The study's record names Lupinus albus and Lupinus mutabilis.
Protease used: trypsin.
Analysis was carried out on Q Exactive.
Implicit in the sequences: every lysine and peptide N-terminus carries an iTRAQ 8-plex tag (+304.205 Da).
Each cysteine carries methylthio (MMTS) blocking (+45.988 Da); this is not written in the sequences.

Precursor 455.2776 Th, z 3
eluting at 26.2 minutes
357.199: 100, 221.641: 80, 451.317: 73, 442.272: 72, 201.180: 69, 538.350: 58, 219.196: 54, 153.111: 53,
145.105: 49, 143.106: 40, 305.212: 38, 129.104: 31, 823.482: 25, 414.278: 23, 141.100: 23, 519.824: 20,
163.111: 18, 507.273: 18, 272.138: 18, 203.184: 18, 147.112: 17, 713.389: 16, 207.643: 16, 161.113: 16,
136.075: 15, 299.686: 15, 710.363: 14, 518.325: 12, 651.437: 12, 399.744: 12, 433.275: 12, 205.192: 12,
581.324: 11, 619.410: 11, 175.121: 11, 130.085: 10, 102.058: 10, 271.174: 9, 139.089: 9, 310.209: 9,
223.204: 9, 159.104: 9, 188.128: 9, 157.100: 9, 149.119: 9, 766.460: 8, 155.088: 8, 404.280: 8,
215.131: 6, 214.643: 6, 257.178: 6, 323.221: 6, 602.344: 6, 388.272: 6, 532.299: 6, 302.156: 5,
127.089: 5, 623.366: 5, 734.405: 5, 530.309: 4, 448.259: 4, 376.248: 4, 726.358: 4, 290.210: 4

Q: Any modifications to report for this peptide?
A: Nope.

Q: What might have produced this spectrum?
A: HVGDISK
Posterior probability: 99%

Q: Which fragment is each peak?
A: b1(2+) at 221.641, b2(2+) at 271.174, b3(2+) at 299.686, cleaved tag at 305.212, b4(2+) at 357.199, a1 at 414.278, b1 at 442.272, y1 at 451.317, y2 at 538.350, y3 at 651.437, b4 at 713.389, y4 at 766.460, y5 at 823.482

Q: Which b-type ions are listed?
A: b1, b2, b3 and b4.

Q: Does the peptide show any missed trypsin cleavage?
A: None present.

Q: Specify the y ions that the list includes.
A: y1, y2, y3, y4 and y5.